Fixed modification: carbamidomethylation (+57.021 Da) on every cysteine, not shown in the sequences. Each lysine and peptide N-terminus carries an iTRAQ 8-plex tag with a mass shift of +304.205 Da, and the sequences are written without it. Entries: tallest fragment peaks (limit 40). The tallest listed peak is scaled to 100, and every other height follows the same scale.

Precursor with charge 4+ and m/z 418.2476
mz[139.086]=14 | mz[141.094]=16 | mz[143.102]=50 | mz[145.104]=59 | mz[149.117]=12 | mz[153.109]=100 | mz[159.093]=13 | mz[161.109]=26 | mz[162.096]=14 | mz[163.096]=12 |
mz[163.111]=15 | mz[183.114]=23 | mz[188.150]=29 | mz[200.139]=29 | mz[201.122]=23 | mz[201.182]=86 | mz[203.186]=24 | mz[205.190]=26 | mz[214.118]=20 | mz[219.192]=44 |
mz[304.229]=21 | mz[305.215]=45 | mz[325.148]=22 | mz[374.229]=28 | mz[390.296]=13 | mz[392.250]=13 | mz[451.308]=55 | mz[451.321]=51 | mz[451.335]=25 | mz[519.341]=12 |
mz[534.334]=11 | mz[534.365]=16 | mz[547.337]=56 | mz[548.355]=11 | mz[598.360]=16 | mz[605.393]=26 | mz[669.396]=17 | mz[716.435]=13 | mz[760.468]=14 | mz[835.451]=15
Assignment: LEVNLQAM(+15.99)K (confidence 0.90)
Modifications: oxidation on M8; Calculated mass: 1668.9694 Da; Source protein: Myosin-9 (MYH9, A0ABI7YXZ1); Position in protein: 1579-1587; Residues whose order the peaks leave open: L1-E2, V3-Q6
Interpreted peaks: 305.215 is intact tag, 390.296 is a1+, 451.321 is y1+, 519.341 is a2+, 547.337 is b2+, 598.360 is y2+, 605.393 is y3-CH4SO+, 669.396 is y3+

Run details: The sample was sourced from Felis catus. Recorded for this sample: time: 7 days post-infection. Enzyme used for proteolysis: trypsin. The mass spectrometer used for acquisition was TripleTOF 5600.